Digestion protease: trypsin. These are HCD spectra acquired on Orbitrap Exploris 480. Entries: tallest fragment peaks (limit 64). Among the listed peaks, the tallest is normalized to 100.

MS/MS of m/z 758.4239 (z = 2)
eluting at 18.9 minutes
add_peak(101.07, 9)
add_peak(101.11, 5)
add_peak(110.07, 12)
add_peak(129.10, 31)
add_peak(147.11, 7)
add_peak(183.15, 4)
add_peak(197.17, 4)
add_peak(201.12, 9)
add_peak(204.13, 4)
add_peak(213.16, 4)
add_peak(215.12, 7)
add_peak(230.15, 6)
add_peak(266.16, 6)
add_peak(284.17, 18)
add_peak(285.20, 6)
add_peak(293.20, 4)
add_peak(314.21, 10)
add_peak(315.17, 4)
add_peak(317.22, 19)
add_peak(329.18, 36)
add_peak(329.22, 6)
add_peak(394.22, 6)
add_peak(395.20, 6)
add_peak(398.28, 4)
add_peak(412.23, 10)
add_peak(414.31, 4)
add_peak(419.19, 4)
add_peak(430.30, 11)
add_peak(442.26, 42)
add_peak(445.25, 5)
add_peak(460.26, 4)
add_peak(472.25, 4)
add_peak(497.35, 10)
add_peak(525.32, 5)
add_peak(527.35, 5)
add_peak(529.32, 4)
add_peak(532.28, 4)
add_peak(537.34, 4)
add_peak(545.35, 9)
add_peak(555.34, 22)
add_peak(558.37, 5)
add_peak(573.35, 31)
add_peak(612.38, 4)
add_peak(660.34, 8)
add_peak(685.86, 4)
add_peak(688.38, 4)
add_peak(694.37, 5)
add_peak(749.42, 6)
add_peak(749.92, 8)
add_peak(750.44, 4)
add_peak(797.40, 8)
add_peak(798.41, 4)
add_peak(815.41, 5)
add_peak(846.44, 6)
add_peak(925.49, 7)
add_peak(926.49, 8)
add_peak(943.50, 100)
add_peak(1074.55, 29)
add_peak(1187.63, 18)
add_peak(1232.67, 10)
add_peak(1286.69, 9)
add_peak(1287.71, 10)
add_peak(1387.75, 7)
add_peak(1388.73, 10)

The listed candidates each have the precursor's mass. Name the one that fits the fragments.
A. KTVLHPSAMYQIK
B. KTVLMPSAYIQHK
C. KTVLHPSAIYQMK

B, peptide KTVLMPSAYIQHK. The number of matched b and y ions is 8 for A, 17 for B and 8 for C.

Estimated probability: 99%
Ion assignments: 943.50 (y8) | 129.10 (y1-H2O) | 573.35 (b5) | 1074.55 (y9) | 1187.63 (y10) | 284.17 (y2) | 110.07 (imm(H)) | 412.23 (y3) | 314.21 (int(TVL)) | 1287.71 (y11 iso1) | 1232.67 (b11) | 101.07 (imm(Q)) | 545.35 (a5) | 201.12 (int(TV)) | 1286.69 (y11) | 749.92 (prec-H2O^2 iso1) | 660.34 (int(PSAYIQ)) | 926.49 (y8-NH3) | 925.49 (y8-H2O) | 1387.75 (y12) | 147.11 (y1) | 230.15 (b2) | 266.16 (y2-H2O) | 394.22 (y3-H2O) | 846.44 (y7) | 749.42 (prec-H2O^2) | 395.20 (y3-NH3) | 329.22 (b3) | 445.25 (int(TVLM)) | 525.32 (y4) | 101.11 (a1) | 694.37 (y12^2) | 688.38 (y5) | 213.16 (int(VL)) | 419.19 (int(PSAY)) | 532.28 (int(PSAYI)) | 472.25 (y8^2) | 685.86 (y12-NH3^2)